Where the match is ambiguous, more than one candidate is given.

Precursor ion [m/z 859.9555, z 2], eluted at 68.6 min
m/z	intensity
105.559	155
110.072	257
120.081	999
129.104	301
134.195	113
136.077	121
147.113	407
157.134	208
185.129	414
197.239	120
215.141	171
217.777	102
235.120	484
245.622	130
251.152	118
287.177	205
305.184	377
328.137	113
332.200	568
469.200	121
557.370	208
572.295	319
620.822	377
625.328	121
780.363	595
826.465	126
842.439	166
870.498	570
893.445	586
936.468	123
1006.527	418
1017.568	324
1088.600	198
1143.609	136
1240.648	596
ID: ALFFPHLIGTAMDGTK - very high
Modifications: none
Theoretical neutral mass: 1717.8862 Da
Intensity explained: 69%
Backbone bonds with an ion: 9 of 15
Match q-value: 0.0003
Taxon: Saccharomyces cerevisiae
Neutral mass: 1717.896 Da
Order not shown by the fragments: A1-L2, G9-D13, G14-T15
Ion assignments: 110.072 H immonium, 120.081 F immonium, 129.104 y1-H2O, 147.113 y1, 157.134 a2, 185.129 b2, 235.120 PH internal, 251.152 HL internal, 305.184 y3, 332.200 b3, 572.295 y11^2, 620.822 y12^2, 780.363 y8, 826.465 b7, 893.445 y9, 1006.527 y10, 1240.648 y12

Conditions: The biological material was derived from Saccharomyces cerevisiae. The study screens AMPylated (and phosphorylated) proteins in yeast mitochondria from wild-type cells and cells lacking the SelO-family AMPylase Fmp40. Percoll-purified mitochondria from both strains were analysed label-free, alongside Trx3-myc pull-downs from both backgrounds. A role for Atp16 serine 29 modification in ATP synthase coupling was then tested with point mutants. Conditions of this sample: material: mitochondria; genotype: wild type; method: Orbitrap Exploris 480, DDA positive mode. Proteins were subjected to digestion with trypsin. The data were collected using HCD fragmentation.